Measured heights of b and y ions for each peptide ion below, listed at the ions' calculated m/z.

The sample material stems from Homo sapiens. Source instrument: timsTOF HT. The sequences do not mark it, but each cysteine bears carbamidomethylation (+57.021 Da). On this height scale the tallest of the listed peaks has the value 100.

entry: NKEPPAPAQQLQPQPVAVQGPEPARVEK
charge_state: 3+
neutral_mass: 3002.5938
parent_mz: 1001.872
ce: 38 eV
msms:
  243.145: 89  # b2
  372.188: 100  # b3
  637.330: 25  # b6
  851.468: 50  # y16^2
  925.510: 55  # y8
  1040.053: 43  # b20^2
  1110.590: 29  # y10
  1184.143: 31  # y22^2
  1219.661: 88  # y23^2
  1316.714: 25  # y25^2
  1381.235: 36  # y26^2

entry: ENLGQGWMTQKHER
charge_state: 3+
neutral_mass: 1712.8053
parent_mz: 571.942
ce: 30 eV
msms:
  244.093: 58  # b2
  441.220: 46  # y3
  558.274: 56  # y8^2
  569.315: 57  # y4
  586.785: 23  # y9^2
  650.814: 71  # y10^2
  679.325: 41  # y11^2
  697.374: 31  # y5
  735.867: 29  # y12^2
  792.889: 100  # y13^2
  798.422: 47  # y6
  929.462: 33  # y7
  1172.563: 24  # y9

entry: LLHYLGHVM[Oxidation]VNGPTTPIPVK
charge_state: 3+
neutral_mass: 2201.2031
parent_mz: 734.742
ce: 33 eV
msms:
  343.234: 99  # y3
  364.234: 100  # b3
  540.787: 75  # b9^2
  553.371: 16  # y5
  640.382: 38  # b5
  675.853: 67  # b12^2
  684.881: 26  # y13^2
  852.519: 27  # y8
  909.540: 35  # y9
  919.995: 87  # y17^2
  988.525: 19  # y18^2
  1023.583: 41  # y10
  1080.566: 23  # b9

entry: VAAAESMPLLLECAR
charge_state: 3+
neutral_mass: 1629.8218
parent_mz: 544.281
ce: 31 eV
msms:
  535.229: 88  # y4
  648.313: 59  # y5
  660.302: 100  # b7
  761.397: 87  # y6
  971.534: 41  # y8

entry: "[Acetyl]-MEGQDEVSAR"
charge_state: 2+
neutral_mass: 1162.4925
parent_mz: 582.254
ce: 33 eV
msms:
  246.156: 61  # y2
  303.101: 91  # b2
  333.188: 34  # y3
  360.122: 54  # b3
  432.257: 100  # y4
  561.299: 50  # y5
  676.326: 40  # y6
  804.385: 41  # y7
  861.406: 89  # y8
  990.449: 33  # y9

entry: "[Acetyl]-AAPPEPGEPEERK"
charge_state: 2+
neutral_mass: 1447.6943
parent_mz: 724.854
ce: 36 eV
msms:
  508.240: 43  # b5
  658.352: 30  # y5
  787.394: 100  # y6
  844.416: 80  # y7
  941.469: 24  # y8
  1167.564: 52  # y10

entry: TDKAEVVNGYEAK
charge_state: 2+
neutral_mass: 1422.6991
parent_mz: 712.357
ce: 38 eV
msms:
  416.214: 86  # b4
  567.277: 97  # y5
  681.320: 48  # y6
  743.393: 39  # b7
  780.389: 59  # y7
  879.457: 59  # y8
  1008.500: 67  # y9
  1079.537: 100  # y10

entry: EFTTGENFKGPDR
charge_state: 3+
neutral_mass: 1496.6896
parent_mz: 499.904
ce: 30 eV
msms:
  378.166: 41  # b3
  387.199: 92  # y3
  417.217: 51  # y7^2
  444.220: 69  # y4
  481.738: 54  # y8^2
  510.249: 82  # y9^2
  560.773: 100  # y10^2
  572.315: 57  # y5
  611.297: 67  # y11^2
  665.278: 15  # b6
  719.383: 25  # y6
  833.426: 41  # y7
  1019.490: 50  # y9

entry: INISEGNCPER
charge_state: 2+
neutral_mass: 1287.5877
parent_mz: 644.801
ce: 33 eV
msms:
  228.134: 90  # b2
  304.162: 18  # y2
  341.218: 100  # b3
  401.214: 64  # y3
  428.250: 18  # b4
  557.293: 17  # b5
  561.245: 82  # y4
  675.288: 51  # y5
  728.357: 33  # b7
  732.309: 99  # y6
  861.352: 28  # y7
  888.388: 27  # b8
  948.384: 60  # y8
  1061.468: 70  # y9
  1175.511: 12  # y10

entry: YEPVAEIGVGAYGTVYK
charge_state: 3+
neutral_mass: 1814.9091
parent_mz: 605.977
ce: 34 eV
msms:
  510.292: 62  # y4
  564.308: 80  # y11^2
  567.314: 30  # y5
  689.314: 73  # b6
  730.377: 76  # y6
  762.409: 94  # y15^2
  801.414: 47  # y7
  858.436: 60  # y8
  859.420: 43  # b8
  957.504: 100  # y9

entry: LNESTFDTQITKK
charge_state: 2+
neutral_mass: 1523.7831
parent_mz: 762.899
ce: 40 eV
msms:
  275.208: 73  # y2
  357.177: 71  # b3
  376.255: 98  # y3
  444.209: 70  # b4
  489.340: 76  # y4
  617.398: 100  # y5
  718.446: 76  # y6
  833.473: 87  # y7
  980.541: 68  # y8
  1081.589: 54  # y9
  1168.621: 66  # y10
  1297.663: 56  # y11

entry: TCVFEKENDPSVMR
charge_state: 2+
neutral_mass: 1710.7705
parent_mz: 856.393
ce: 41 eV
msms:
  262.086: 27  # b2
  306.159: 26  # y2
  361.154: 12  # b3
  492.260: 13  # y4
  508.222: 16  # b4
  589.313: 100  # y5
  637.265: 14  # b5
  704.340: 4  # y6
  765.360: 7  # b6
  818.383: 12  # y7
  894.403: 10  # b7
  947.425: 8  # y8
  1008.445: 14  # b8
  1075.520: 8  # y9
  1123.472: 24  # b9
  1204.563: 6  # y10
  1351.631: 17  # y11
  1450.699: 15  # y12
  1537.666: 7  # b13